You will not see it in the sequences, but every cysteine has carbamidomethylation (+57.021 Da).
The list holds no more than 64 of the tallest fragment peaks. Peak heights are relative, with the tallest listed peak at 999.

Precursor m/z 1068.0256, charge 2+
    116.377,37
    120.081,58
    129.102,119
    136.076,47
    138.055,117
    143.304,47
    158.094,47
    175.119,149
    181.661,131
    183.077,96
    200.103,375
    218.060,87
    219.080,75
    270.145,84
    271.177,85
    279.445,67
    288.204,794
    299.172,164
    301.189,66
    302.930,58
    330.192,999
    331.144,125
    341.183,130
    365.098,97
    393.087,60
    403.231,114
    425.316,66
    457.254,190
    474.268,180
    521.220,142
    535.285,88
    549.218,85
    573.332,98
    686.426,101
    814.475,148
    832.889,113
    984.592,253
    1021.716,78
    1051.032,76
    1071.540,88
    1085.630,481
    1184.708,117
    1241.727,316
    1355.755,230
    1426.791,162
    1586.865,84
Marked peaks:
m/z 175.119: y1 +R
m/z 288.204: y2 +L
m/z 403.231: y3 +D
m/z 474.268: y4 +A
m/z 573.332: y5 +V
m/z 686.426: y6 +L
m/z 814.475: y7 +Q
m/z 984.592: y9 +GL
m/z 1085.630: y10 +T
m/z 1184.708: y11 +V
m/z 1241.727: y12 +G
m/z 1355.755: y13 +N
m/z 1426.791: y14 +A
m/z 219.080: b2 +AM(+15.99)
m/z 549.218: b5 +CGL
m/z 158.094: y1-NH3
m/z 271.177: y2-NH3
m/z 521.220: a5
m/z 218.060: int. CG
m/z 299.172: int. GLQ
m/z 331.144: int. CGL
m/z 365.098: int. M(+15.99)CG
Suggested sequence: AM(+15.99)CGLCANGVTGLQLVADLR
Match probability: 99%
Precursor error: +1.6 ppm | Backbone bonds with an ion: 15 of 19 | From protein: Conserved protein (Rv1810, O07222) | Species: Mycobacterium tuberculosis | Stretches of unproven order: A1-M2, C3-L5, G12-L13

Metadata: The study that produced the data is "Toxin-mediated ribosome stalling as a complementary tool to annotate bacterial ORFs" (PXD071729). The origin of the sample is Mycobacterium tuberculosis H37Rv. Protein cleavage by trypsin. Measured on Orbitrap Eclipse.